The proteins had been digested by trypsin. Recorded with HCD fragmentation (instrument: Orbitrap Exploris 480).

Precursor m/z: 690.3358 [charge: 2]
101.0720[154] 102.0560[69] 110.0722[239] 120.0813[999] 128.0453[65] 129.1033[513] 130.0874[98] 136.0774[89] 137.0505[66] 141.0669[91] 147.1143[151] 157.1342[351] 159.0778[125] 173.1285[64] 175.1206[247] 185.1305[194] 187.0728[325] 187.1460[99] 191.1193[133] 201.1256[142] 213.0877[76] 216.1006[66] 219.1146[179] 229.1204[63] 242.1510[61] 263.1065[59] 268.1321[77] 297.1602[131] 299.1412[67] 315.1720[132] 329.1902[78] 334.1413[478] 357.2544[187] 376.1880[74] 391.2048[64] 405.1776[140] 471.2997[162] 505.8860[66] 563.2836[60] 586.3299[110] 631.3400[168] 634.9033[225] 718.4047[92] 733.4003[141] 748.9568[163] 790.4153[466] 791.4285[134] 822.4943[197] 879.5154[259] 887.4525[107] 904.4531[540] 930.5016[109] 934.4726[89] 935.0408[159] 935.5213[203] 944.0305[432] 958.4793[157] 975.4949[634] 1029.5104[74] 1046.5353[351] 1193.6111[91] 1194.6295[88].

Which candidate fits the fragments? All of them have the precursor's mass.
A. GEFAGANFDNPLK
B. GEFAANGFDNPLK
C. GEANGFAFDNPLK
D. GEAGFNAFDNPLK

B (GEFAANGFDNPLK).

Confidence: secure
Fragment ions:
- y1, 147.1143
- y3, 357.2544
- y4, 471.2997
- y5, 586.3299
- y6, 733.4003
- y7, 790.4153
- y8, 904.4531
- y9, 975.4949
- y10, 1046.5353
- y11, 1193.6111
- b2, 187.0728
- b3, 334.1413
- b4, 405.1776
- y1-H2O, 129.1033
- y1-NH3, 130.0874
- y9-NH3, 958.4793
- y10-NH3, 1029.5104
- a2, 159.0778
- int(FA-CO), 191.1193
- int(FA), 219.1146
- int(FD), 263.1065
- imm E, 102.0560
- imm F, 120.0813